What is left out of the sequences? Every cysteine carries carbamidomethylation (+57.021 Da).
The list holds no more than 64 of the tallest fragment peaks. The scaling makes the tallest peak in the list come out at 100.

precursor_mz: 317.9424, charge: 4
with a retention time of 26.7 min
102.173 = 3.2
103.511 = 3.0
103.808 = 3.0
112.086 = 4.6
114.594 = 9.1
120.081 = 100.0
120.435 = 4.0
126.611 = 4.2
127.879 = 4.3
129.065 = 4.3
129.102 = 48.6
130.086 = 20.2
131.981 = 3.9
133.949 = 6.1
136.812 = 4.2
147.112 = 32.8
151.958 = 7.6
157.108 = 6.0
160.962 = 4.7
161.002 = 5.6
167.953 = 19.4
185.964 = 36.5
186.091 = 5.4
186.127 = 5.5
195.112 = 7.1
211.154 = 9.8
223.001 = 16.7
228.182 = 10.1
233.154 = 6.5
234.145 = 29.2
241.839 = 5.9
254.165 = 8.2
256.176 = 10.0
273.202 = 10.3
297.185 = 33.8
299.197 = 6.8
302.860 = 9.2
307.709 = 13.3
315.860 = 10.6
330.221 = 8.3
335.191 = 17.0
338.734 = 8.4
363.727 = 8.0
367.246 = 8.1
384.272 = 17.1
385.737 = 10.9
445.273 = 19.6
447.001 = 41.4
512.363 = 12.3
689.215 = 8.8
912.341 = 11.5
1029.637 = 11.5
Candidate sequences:
  RVKKFQFTSK, probability 99%
Formula: C59H97N17O14
Monoisotopic mass: 1267.7401 Da
Bond coverage: 7 of 9
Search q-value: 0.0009
Protein match: Ceramide kinase (CERK, Q8TCT0)
Residues: 454-463
Taxon: Homo sapiens
Order not shown by the fragments: R1-V2, Q6-F7
Peaks accounted for:
imm(R-NH3) 112.086
b2-NH3 2+ 120.081
y1-H2O 129.102
y1-NH3 130.086
y1 147.112
a2 228.182
y2 234.145
b2 256.176
b5 2+ 330.221
y3 335.191
b3-NH3 367.246
b3 384.272
b6-NH3 2+ 385.737
b4 512.363

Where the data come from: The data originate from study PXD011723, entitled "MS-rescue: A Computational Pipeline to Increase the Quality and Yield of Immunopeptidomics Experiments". The sample analysed here came from Homo sapiens. No protease was used to prepare these peptides. MS used: Orbitrap Fusion Lumos.